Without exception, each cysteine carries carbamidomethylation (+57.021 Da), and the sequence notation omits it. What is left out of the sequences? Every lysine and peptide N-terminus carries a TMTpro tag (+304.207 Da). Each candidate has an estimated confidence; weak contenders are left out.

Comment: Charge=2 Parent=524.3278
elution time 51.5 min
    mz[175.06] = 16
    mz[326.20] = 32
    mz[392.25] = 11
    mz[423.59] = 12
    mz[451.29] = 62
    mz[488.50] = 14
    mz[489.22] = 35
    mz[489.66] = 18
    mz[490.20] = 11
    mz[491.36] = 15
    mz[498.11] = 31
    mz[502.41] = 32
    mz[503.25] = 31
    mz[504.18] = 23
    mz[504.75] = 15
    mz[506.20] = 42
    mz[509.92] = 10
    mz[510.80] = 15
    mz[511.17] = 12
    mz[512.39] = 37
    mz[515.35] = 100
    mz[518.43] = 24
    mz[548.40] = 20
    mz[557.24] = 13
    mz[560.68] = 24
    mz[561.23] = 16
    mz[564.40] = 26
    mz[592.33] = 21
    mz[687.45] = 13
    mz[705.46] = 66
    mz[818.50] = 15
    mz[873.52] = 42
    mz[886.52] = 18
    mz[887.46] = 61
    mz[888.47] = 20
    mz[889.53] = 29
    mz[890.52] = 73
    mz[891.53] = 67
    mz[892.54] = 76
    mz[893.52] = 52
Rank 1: SVTLPAR - confident, 98%
Theoretical neutral mass: 1046.6409 Da; Error: +0.2 ppm; Share of listed intensity explained: 26%; Taxon: Streptomyces formicae; Neutral mass: 1046.641 Da
What each peak is:
m/z 175.06: y1
m/z 392.25: b1
m/z 491.36: b2
m/z 515.35: p-H2O++
m/z 557.24: y5
m/z 564.40: a3
m/z 592.33: b3
m/z 687.45: b4-H2O
m/z 705.46: b4
m/z 873.52: b6

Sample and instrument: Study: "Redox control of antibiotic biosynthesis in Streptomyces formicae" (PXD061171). The sample was prepared from Streptomyces formicae. Experimental condition: material: whole-cell biomass; medium: SFM agar; time: 5 days growth. The proteins had been digested by trypsin. Instrument: Orbitrap Eclipse (fragmentation by CID). MS2 resolution: low (0.5 m/z tolerance).